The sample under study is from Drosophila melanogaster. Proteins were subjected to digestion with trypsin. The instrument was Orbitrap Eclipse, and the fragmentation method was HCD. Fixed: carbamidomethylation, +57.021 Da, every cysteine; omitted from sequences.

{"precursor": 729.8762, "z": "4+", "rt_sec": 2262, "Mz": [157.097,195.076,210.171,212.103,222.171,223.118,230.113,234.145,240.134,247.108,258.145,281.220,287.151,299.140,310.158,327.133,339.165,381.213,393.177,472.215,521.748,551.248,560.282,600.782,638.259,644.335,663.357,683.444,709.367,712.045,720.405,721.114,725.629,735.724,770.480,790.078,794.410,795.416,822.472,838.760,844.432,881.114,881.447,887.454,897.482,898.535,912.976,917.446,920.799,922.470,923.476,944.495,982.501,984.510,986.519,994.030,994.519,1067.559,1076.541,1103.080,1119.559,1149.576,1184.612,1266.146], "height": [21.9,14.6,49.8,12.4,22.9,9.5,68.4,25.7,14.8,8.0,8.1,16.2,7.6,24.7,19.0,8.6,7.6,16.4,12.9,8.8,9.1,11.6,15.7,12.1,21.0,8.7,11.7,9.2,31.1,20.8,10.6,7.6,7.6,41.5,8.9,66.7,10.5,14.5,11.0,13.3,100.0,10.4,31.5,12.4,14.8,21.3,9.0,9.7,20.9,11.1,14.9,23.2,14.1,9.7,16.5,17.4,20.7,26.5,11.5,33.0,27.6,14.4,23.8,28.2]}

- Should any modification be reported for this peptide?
  No, there is none to report.

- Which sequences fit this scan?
  GVTQYYAFVQERQKVHCLNTLFSK
Probability: 99%

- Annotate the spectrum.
  - y2, 234.15
- y3, 381.21
- y7, 822.47
- y8, 982.50
- y9, 1119.56
- y9^2, 560.28
- y15^2, 944.50
- y16^2, 994.03
- y17^2, 1067.56
- y17^3, 712.05
- y18^2, 1103.08
- y18^3, 735.72
- y19^2, 1184.61
- y19^3, 790.08
- y20^2, 1266.15
- y20^3, 844.43
- y22^3, 920.80
- b2, 157.10
- b3, 258.15
- b3-18, 240.13
- int TQ-18, 212.10
- int TQ, 230.11
- int YY-28, 299.14
- int YY, 327.13
- int TQY, 393.18

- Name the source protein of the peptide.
  ATP-dependent RNA helicase me31b (me31B, P23128), residues 269 to 292.

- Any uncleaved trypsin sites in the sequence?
  Missed cleavages: 2; C-terminal to R12 and K14.

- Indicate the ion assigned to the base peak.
  m/z 844.432, ion y20^3, the last 20 residues (YYAFVQERQKVHCLNTLFSK), charge 3+.

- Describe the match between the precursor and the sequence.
  We calculate m/z 729.8761, so the error is +0.2 ppm.